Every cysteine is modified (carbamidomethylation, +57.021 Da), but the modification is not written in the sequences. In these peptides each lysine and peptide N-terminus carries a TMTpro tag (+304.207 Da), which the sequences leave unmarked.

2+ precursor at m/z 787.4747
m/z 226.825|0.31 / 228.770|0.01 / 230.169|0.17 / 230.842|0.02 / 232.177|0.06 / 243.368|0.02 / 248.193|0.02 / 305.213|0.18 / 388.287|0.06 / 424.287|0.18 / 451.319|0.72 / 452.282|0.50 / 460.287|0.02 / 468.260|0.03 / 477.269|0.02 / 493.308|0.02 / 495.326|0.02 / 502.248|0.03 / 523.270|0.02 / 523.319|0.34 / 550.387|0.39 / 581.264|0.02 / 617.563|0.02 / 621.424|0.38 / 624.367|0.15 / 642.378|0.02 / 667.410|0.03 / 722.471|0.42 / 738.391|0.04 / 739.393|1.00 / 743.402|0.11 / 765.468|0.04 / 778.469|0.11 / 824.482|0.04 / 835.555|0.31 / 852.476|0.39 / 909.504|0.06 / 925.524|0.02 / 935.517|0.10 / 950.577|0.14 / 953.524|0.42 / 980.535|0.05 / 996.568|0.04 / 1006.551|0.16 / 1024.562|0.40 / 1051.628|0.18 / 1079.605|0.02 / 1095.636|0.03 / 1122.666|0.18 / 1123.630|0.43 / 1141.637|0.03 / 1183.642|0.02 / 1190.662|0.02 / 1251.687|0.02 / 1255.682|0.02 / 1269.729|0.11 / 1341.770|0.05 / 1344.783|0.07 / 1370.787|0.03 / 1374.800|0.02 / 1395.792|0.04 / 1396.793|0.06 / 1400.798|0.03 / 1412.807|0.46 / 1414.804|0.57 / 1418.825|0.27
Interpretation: FATDITAVK (almost certain, 99%)
Mods: only the fixed ones; Monoisotopic mass: 1572.9372 Da; Precursor mass error: -1.5 ppm; Bonds covered: 8 of 8; Source protein: Methyl-accepting chemotaxis protein (mcpA, Q6MJE7); Organism: Bdellovibrio bacteriovorus; Neutral mass: 1572.935 Da; Order not fixed by the main ion series: none
Fragment annotation:
cleaved tag	305.213
a1	424.287
y1	451.319
b1	452.282
a2	495.326
b2	523.319
y2	550.387
y3	621.424
b3	624.367
y4	722.471
b4	739.393
p-H2O++	778.469
a5	824.482
y5	835.555
b5	852.476
a6	925.524
b6-H2O	935.517
y6	950.577
b6	953.524
a7	996.568
b7-H2O	1006.551
b7	1024.562
y7	1051.628
a8	1095.636
y8	1122.666
b8	1123.630

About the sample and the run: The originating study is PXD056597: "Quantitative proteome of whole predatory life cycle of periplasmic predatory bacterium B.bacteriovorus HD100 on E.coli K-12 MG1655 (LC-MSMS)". Species sampled: Bdellovibrio bacteriovorus HD100. The sample: strain: HD100 and K-12 MG1655; material: cell pellet; genotype: wild type; medium: Ca/HEPES buffer. Digest: trypsin. Note that the instrument was Orbitrap Fusion Lumos.